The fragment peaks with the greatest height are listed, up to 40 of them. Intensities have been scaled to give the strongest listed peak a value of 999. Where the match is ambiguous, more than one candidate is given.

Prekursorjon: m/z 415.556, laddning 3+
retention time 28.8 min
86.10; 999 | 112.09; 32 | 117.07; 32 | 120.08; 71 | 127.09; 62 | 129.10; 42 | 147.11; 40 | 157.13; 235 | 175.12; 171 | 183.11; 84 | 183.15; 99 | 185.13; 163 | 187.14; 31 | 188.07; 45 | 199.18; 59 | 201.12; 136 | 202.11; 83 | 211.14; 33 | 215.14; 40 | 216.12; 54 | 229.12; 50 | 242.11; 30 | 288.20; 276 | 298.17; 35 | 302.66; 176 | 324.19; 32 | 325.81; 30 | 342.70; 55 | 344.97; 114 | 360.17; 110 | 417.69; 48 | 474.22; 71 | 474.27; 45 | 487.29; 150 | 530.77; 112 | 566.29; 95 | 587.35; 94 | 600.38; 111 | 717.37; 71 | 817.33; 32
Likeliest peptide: IAIIDDSGRER
Match confidence: very high, 99%
Other possibilities: none
Modified residues: none; Formula: C51H89N17O19; Share of listed intensity explained: 56%; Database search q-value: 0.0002; Protein match: DNA-directed RNA polymerase subunit beta' (rpoC, A0A0K2G9J9); Position in protein: 976-986; Protein's organism: Nitrospira moscoviensis
Assignments: 86.10 imm L/I, 112.09 imm R-NH3, 157.13 a2, 175.12 y1, 185.13 b2, 201.12 internal-ID-CO, 229.12 internal-ID, 302.66 y5(2+), 360.17 y6(2+), 417.69 y7(2+), 474.22 y8(2+), 530.77 y9(2+), 566.29 y10(2+)

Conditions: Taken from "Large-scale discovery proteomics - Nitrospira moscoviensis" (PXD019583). Sample species: Nitrospira moscoviensis. Conditions of this sample: run type: fraction series; strain: M-1; genome: NZ_CP011801.1; material: cells; medium: NOB mineral salts medium with nitrite; setting: membrane bioreactor, steady state; extract: soluble protein fraction, high pH reversed-phase fractionated; fraction: high pH fraction 2. The proteins were cleaved with trypsin. Instrument used: Q Exactive.